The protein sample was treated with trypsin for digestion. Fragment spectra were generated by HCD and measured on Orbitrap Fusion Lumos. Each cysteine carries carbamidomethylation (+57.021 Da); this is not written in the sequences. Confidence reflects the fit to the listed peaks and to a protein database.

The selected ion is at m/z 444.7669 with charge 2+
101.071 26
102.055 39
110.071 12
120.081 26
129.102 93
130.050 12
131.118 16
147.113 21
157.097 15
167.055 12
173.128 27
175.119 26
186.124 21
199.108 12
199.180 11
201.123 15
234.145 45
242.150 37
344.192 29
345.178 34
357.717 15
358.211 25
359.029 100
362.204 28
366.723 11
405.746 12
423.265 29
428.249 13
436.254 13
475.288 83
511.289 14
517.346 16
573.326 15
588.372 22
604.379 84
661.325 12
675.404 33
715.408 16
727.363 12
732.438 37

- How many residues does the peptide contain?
  Number of residues: 7.

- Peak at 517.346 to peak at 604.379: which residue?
  It works out to 87.033, which fits serine (S) (residue mass 87.032).

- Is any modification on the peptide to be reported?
  Yes. What should be reported: carbamylation on the N-terminus.

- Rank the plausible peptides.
  [Carbamyl]-LQSTLKR
Assignment confidence: good

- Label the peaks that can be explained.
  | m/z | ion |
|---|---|
| 101.07 | imm Q |
| 129.10 | a1+ |
| 157.10 | b1+ |
| 175.12 | y1+ |
| 344.19 | a3+ |
| 358.21 | y6-NH3++ |
| 366.72 | y6++ |
| 436.25 | precursor-NH3++ |
| 517.35 | y4+ |
| 604.38 | y5+ |
| 715.41 | y6-NH3+ |
| 732.44 | y6+ |

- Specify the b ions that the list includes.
  b1.